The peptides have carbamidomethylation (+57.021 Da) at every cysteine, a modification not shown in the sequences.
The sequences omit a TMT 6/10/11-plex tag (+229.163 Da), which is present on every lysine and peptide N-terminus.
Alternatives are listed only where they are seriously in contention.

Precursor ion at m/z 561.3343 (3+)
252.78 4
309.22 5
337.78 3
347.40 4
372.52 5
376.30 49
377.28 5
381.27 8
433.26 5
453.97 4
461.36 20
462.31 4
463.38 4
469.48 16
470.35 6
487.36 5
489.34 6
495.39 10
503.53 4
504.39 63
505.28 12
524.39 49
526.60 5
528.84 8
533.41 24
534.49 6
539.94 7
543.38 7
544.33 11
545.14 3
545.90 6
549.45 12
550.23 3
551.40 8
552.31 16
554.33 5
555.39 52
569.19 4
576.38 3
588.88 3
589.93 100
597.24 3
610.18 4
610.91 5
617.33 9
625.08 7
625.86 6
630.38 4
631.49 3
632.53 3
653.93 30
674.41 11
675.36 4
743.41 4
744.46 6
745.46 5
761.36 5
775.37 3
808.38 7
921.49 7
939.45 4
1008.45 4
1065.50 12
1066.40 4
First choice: SLSYQLSGLQK
Conf.: 99%
PTMs: only the fixed ones; Theoretical neutral mass: 1680.9816 Da; Mass error: -0.3 ppm; Intensity explained: 66%; Backbone bonds with an ion: 6 of 10; Protein: Lamin-B2 (LMNB2, Q03252); Organism: Homo sapiens
Interpreted peaks: y1 at 376.30; y1 iso1 at 377.28; y5^2 at 381.27; b6^2 at 461.36; a3 at 489.34; y2 at 504.39; y2 iso1 at 505.28; b8-18^2 at 524.39; b8^2 at 533.41; precursor-18^3 at 555.39; b9^2 at 589.93; y3 at 617.33; b10^2 at 653.93; y4 at 674.41; y4 iso1 at 675.36; y5 at 761.36; b5 at 808.38; b6 at 921.49; b7 at 1008.45; b8 at 1065.50; b8 iso1 at 1066.40

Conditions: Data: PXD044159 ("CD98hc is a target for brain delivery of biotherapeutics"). The biological source of the sample is Homo sapiens. Digestion enzyme: trypsin. Acquisition details: instrument Orbitrap Fusion, fragmentation CID. Fragment m/z values are accurate only to about 0.5.